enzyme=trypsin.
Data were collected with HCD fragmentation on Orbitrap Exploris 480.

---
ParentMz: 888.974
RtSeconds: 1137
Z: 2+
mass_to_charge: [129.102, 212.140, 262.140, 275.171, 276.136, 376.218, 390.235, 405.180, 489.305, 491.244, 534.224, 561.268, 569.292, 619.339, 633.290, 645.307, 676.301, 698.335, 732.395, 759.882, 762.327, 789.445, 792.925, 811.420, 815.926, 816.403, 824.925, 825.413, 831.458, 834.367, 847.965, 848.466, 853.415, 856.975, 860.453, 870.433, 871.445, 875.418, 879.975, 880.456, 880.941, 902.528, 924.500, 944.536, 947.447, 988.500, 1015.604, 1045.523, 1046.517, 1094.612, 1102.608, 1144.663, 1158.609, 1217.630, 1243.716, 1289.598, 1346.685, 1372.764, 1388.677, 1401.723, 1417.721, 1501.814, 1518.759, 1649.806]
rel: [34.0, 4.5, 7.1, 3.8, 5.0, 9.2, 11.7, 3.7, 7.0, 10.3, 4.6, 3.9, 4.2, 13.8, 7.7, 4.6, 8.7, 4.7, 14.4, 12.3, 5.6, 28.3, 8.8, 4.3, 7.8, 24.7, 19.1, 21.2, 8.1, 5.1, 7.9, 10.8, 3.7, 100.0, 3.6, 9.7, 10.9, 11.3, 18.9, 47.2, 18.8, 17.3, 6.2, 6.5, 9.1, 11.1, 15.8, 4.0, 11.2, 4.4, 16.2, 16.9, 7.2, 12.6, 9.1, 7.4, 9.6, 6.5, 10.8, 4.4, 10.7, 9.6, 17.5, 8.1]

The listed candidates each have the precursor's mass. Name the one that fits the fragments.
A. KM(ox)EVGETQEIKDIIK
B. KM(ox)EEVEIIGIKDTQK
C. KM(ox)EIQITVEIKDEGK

B = KM(ox)EEVEIIGIKDTQK. Matched b and y fragment ions: 7 for A, 23 for B and 7 for C.

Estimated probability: 99%
Fragment annotation: 275.171 is y(2), 376.218 is y(3), 491.244 is y(4), 619.339 is y(5), 789.445 is y(7), 902.528 is y(8), 1015.604 is y(9), 1144.663 is y(10), 1243.716 is y(11), 1372.764 is y(12), 1501.814 is y(13), 824.925 is y(14)²⁺, 276.136 is b(2), 405.180 is b(3), 534.224 is b(4), 633.290 is b(5), 762.327 is b(6), 875.418 is b(7), 988.500 is b(8), 1045.523 is b(9), 1158.609 is b(10), 1401.723 is b(12), 815.926 is b(14)²⁺, 129.102 is y(1)-H2O, 792.925 is y(14)-CH4SO²⁺, 816.403 is y(14)-NH3²⁺, 212.140 is b(2)-CH4SO, 569.292 is b(5)-CH4SO, 698.335 is b(6)-CH4SO, 811.420 is b(7)-CH4SO, 924.500 is b(8)-CH4SO, 1094.612 is b(10)-CH4SO, 856.975 is prec-CH4SO²⁺, 879.975 is prec-H2O²⁺, 880.456 is prec-NH3²⁺